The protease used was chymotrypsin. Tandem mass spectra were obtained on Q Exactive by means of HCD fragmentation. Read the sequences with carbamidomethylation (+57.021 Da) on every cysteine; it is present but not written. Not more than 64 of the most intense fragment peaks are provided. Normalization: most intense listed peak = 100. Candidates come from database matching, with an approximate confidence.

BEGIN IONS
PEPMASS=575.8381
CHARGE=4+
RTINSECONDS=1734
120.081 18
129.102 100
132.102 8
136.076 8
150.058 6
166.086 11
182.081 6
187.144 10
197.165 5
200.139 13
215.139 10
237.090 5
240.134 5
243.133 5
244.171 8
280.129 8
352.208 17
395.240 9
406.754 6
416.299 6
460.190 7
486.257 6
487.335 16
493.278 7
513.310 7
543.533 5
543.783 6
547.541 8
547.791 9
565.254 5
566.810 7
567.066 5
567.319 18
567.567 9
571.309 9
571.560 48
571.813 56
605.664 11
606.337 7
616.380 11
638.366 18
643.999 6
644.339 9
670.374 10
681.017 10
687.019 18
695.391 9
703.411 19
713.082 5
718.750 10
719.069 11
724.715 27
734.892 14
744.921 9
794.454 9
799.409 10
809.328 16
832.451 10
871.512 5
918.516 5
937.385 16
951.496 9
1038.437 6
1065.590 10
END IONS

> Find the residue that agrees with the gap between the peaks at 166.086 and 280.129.
The separation is 114.043, consistent with asparagine (N) at residue mass 114.043.

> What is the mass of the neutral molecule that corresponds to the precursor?
2299.323 Da, i.e. (m/z − 1.00728) × 4.

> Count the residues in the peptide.
Peptide length = 19 residues.

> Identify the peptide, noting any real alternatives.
{"KQEAKKVVNPLFEKRPKNF": "99%"}

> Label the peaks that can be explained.
mz,ion
166.086,y1
280.129,y2
395.240,y6 2+
918.516,y7
1065.590,y8
638.366,y10 2+
695.391,y11 2+
744.921,y12 2+
794.454,y13 2+
406.754,b7 2+
513.310,b9 2+
240.134,b2-NH3
120.081,b2-H2O 2+
567.319,b5-H2O

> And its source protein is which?
Large ribosomal subunit protein eL8 (RPL7A, P62424), residues 21 to 39.